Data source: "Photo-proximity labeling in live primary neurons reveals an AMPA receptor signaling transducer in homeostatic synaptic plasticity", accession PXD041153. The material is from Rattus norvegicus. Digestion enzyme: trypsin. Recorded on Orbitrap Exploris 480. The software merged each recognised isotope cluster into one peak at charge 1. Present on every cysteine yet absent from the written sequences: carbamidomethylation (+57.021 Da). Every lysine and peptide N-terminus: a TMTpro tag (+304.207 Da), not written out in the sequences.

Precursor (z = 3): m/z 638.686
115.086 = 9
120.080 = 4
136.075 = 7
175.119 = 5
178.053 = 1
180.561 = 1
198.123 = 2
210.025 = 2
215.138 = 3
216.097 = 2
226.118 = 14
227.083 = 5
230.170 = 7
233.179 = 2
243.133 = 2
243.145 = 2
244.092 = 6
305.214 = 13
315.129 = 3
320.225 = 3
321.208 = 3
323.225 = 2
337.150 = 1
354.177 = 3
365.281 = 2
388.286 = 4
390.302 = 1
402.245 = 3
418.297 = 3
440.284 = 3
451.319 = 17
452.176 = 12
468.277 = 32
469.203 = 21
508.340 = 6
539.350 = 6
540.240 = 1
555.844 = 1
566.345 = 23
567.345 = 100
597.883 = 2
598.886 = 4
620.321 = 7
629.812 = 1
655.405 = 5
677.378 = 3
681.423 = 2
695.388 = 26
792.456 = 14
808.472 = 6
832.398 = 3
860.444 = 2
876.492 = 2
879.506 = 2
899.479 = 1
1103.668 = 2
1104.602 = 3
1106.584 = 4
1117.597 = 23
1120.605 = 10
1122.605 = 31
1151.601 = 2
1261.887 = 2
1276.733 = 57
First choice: YVPQQDALEDK
P(correct): 0.99
Mods: only the fixed ones
Theoretical neutral mass: 1913.0391 Da
Explained intensity: 57%
Cleavages seen: 8 of 10
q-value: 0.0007
Species: Rattus norvegicus
Neutral mass: 1913.036 Da
Fragment matches: 136.075 is Y immonium, 198.123 is internal PQ-CO, 215.138 is internal LE-CO, 216.097 is internal QD-CO, 226.118 is internal PQ, 243.133 is internal LE, 244.092 is internal QD, 305.214 is whole tag, 315.129 is internal QDA, 354.177 is internal PQQ, 440.284 is a1, 451.319 is y1, 468.277 is b1, 469.203 is internal PQQD, 539.350 is a2, 540.240 is internal PQQDA, 566.345 is y2, 567.345 is b2, 677.378 is y3-H2O, 695.388 is y3, 792.456 is b4, 808.472 is y4, 879.506 is y5, 1106.584 is b7